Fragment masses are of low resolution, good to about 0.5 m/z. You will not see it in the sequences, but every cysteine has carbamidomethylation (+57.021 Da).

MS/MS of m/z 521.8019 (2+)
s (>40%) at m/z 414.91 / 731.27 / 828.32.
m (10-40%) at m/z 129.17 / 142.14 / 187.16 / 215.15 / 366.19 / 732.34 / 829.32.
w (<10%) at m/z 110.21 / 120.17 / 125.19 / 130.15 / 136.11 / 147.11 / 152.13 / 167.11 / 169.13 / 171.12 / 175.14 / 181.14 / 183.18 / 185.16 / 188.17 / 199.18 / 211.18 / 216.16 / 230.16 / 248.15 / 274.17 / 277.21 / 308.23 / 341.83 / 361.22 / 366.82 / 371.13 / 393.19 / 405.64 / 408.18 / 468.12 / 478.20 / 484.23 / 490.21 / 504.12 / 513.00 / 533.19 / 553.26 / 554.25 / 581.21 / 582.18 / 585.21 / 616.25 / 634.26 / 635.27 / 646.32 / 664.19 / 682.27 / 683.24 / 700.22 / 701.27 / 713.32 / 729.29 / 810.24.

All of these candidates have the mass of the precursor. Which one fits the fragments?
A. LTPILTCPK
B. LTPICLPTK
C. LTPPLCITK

C

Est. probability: 0.99
Fragment assignments:
ion	m/z
y1-18	129.17
y1	147.11
a2	187.16
b2	215.15
y2	248.15
y3	361.22
y6(2+)	366.19
y7(2+)	414.91
y5	634.26
y5 iso1	635.27
b6-18	664.19
b6	682.27
b6 iso1	683.24
y6	731.27
y6 iso1	732.34
y7	828.32
y7 iso1	829.32